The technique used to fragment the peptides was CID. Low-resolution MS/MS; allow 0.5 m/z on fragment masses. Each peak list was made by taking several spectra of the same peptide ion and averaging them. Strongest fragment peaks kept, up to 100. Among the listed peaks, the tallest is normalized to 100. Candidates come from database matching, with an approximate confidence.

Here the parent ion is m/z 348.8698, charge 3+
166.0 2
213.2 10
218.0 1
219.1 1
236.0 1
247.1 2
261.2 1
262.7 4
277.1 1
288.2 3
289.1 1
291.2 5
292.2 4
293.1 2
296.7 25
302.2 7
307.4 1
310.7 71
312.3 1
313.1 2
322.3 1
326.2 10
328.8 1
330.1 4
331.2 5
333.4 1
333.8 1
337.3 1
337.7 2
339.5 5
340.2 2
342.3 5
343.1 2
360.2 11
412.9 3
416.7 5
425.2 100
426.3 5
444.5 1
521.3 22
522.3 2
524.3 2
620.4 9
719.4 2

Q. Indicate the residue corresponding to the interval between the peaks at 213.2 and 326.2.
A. For a gap of 113.0, the match is leucine or isoleucine (L/I), with residue mass 113.1.

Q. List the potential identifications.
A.
1. GHINVVVIGH 99%

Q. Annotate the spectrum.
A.
213.2,y(2)
326.2,y(3)
425.2,y(4)
524.3,y(5)
262.7,y(5)^2+
521.3,b(5)
620.4,b(6)
310.7,b(6)^2+
360.2,b(7)^2+
426.3,y(4) iso1
522.3,b(5) iso1